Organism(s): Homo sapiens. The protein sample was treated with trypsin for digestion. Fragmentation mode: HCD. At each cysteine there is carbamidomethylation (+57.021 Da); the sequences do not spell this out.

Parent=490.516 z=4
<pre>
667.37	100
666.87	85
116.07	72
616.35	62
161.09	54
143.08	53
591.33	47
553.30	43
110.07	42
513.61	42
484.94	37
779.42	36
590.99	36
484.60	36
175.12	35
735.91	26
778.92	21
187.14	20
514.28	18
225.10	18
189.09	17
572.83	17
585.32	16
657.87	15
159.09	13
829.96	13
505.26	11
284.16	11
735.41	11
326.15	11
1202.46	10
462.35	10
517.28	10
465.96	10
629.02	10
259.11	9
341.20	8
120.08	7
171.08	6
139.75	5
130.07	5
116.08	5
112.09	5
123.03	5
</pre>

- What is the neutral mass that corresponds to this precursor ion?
  A neutral mass of 1958.035 Da follows from (m/z − 1.00728) × 4.

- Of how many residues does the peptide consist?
  Length: 17 residues.

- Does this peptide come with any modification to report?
  No.

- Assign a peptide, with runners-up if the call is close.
  STLTSHTSNLSWISIRR
Reliability: 0.99

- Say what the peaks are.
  {"y11++ isotope": 667.37, "y11++": 666.87, "y10++": 616.35, "a2": 161.09, "y15+++ isotope": 591.33, "y14+++": 553.30, "immonium H": 110.07, "y13++ isotope": 779.42, "y15+++": 590.99, "y1": 175.12, "y13++": 778.92, "internal SH": 225.10, "b2": 189.09, "y9++": 572.83, "y11-H2O++": 657.87, "immonium W": 159.09, "b3-H2O": 284.16, "y12++": 735.41, "internal TSH": 326.15, "b2-H2O": 171.08, "immonium R-NH3": 112.09}

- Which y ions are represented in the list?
  y1, y9, y10, y11, y12, y13, y14 and y15.

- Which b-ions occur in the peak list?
  b2.

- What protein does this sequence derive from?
  Melanopsin (OPN4, Q9UHM6), residues 391 to 407.

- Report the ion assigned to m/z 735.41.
  The signal at m/z 735.41 corresponds to y12++, namely the last 12 residues (HTSNLSWISIRR), charge 2+.